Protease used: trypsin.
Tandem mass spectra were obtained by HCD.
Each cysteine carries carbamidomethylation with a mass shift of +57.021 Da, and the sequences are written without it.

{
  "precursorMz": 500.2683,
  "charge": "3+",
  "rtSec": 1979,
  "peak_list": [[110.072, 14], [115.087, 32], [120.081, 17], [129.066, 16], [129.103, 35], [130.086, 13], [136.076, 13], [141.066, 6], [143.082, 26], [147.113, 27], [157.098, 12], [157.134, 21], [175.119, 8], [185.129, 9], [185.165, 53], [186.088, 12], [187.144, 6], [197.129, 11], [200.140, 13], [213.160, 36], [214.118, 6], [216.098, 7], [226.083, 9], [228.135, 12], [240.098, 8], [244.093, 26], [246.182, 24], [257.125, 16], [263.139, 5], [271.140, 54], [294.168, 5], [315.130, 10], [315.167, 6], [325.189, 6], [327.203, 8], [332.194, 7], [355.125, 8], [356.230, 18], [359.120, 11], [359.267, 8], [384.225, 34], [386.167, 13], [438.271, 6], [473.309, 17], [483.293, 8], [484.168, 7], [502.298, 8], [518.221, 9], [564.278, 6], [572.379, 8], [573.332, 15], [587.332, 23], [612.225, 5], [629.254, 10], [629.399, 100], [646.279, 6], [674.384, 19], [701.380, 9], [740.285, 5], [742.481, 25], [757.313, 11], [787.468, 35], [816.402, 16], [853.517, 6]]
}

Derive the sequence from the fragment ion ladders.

The neutral mass calculated from the precursor m/z 500.2683 and charge 3+ is 1497.783 Da.

Start at 19.018 (water plus a proton) and follow the y series from the C-terminus:
y1 147.113: +128.095 = K
y2 246.182: +99.069 = V
y3 359.267: +113.085 = L/I
y4 473.309: +114.042 = N
y5 572.379: +99.070 = V
y6 629.399: +57.020 = G
y7 742.481: +113.082 = L/I
MH+ minus the last y ion: 756.31 = a gap, left open

b series, read from the N-terminus, beginning at a proton (1.007):
b2 143.082: +142.075 = tentatively A + A
b3 257.125: +114.043 = N
b4 386.167: +129.042 = E
b6 629.254: +243.087 = a gap that could be D + Q, or E + N, or G + W
b7 757.313: +128.059 = Q

Together the steps give <gap 142.075>NE<gap 243.087>QLGVNLVK, with each open stretch written as its mass. L is written for L/I.

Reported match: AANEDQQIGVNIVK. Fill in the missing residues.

142.075 Da is AA, whose residues add up to 142.074.
243.087 Da is DQ, whose residues add up to 243.086.
Its calculated mass is 1497.779 Da, and the precursor gives 1497.783.

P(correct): 99%
Peak labels: 115.087 -> a2, 129.103 -> y1-H2O, 130.086 -> y1-NH3, 143.082 -> b2, 147.113 -> y1, 240.098 -> b3-NH3, 246.182 -> y2, 257.125 -> b3, 271.140 -> int GVN, 315.130 -> int ANE, 327.203 -> int VNI, 359.120 -> int NED, 359.267 -> y3, 384.225 -> int IGVN, 386.167 -> b4, 473.309 -> y4, 484.168 -> b5-NH3, 572.379 -> y5, 612.225 -> b6-NH3, 629.254 -> b6, 629.399 -> y6, 740.285 -> b7-NH3, 742.481 -> y7, 757.313 -> b7, 853.517 -> y8-NH3
Further peaks fit a co-eluting peptide: IVLTAGLQGK (2+, m/z 500.31): 213.160 -> b2, 332.194 -> y3, 502.298 -> y5, 573.332 -> y6, 674.384 -> y7, 787.468 -> y8